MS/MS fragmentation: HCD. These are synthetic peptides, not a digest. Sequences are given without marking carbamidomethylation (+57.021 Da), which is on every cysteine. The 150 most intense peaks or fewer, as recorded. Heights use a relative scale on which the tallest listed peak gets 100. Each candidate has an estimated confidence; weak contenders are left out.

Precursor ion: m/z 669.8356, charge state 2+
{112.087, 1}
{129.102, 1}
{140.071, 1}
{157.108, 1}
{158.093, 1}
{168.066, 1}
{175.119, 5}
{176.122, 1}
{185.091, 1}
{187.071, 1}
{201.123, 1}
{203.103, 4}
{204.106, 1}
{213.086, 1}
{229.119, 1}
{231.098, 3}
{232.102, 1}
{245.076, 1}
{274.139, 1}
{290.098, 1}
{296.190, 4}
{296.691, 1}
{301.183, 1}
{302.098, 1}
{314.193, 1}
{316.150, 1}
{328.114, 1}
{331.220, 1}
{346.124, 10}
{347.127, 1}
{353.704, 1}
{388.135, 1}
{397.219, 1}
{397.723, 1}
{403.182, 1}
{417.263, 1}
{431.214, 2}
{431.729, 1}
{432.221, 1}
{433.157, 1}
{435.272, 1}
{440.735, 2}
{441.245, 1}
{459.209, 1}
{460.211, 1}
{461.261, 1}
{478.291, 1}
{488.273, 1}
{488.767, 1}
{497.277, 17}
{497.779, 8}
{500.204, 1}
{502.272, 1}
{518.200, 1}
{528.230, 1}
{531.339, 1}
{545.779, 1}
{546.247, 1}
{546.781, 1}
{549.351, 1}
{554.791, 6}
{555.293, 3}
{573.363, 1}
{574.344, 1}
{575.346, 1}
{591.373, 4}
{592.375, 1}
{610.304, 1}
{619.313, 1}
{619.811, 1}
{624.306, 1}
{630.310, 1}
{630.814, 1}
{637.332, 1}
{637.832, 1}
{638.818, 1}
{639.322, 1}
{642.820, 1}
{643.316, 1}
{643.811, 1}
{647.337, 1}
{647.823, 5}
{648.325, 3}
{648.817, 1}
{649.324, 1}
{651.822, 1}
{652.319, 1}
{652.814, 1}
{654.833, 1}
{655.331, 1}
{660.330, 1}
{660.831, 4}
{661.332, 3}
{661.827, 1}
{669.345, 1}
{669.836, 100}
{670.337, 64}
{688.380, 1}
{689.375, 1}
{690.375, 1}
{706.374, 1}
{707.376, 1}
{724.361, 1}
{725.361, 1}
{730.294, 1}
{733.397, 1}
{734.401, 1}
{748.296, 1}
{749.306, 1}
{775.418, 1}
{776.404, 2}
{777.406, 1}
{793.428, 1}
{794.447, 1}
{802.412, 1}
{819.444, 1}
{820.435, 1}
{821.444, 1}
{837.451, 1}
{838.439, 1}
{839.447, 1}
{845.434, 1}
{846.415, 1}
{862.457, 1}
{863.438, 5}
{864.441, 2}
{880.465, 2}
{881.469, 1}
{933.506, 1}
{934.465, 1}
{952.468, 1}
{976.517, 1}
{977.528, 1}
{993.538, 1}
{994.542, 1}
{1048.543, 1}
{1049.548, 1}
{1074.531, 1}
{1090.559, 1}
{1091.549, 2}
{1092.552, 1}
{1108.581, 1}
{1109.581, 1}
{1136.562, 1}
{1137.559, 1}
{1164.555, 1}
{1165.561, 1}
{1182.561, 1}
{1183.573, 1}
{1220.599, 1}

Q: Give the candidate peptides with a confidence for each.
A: TEDISSDIFRR
Match confidence: confident
Other possibilities: none

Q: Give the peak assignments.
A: prec 2+ (669.836); prec 2+ 13C (670.337); y8 2+ (497.277); b3 (346.124); y8 2+ 13C (497.779); y9 2+ (554.791); y1 (175.119); y7-NH3 (863.438); y4 (591.373); prec-H2O 2+ (660.831); a2 (203.103); b2 (231.098); prec-H2O 2+ 13C (661.332); y9 2+ 13C (555.293); y9-NH3 (1091.549); y7 2+ (440.735); y6-NH3 (776.404); y7-NH3 13C (864.441); a4 (431.214); y7 (880.465); b10 (1164.555); y10 2+ (619.313); int IS (201.123); y4 13C (592.375); b4 (459.209); y4-NH3 (574.344); y5-NH3 (689.375); b3 13C (347.127); y9-NH3 13C (1092.552); b7 (748.296); imm R-NH3 (112.087); y8-NH3 (976.517); y10 2+ 13C (619.811); b3-H2O (328.114); y3-NH3 (461.261); y8-H2O 2+ (488.273); y6 (793.428); b10 13C (1165.561); y9 (1108.581); y6 2+ (397.219); y7 13C (881.469); int ED (245.076); b5 (546.247); int DIS (316.150); y5 2+ (353.704); y3 (478.291); y6-NH3 13C (777.406); prec-H2O 2+ 13C2 (661.827); int DI (229.119); y7-H2O (862.457); y8-NH3 2+ (488.767); int DISS (403.182); y8-NH3 13C (977.528); int IFR (417.263); y10-H2O 2+ (610.304); b5-H2O (528.230); y2 (331.220); y8 (993.538); a4 13C (432.221); b7-H2O (730.294); y9 13C (1109.581); y2-NH3 (314.193); b2-H2O (213.086); b2 13C (232.102); a10 (1136.562); y4-H2O (573.363); y1 13C (176.122); int SSD (290.098); y5-NH3 13C (690.375); y10-NH3 (1220.599); y1-H2O (157.108); b4 13C (460.211); a2 13C (204.106); b7 13C (749.306); y4-NH3 13C (575.346); y9-H2O (1090.559); y6-H2O (775.418); y8 13C (994.542); y7-H2O 2+ (431.729); y1-NH3 (158.093); y6 2+ 13C (397.723); a10 13C (1137.559)

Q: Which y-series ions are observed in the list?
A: y1, y2, y3, y4, y5, y6, y7, y8, y9 and y10.

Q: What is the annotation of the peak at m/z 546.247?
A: m/z 546.247 corresponds to b5, i.e. the first 5 residues (TEDIS), charge 1+.

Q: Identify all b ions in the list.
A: b2, b3, b4, b5, b7 and b10.

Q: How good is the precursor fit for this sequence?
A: Error in ppm: -0.7 (calculated m/z 669.8360).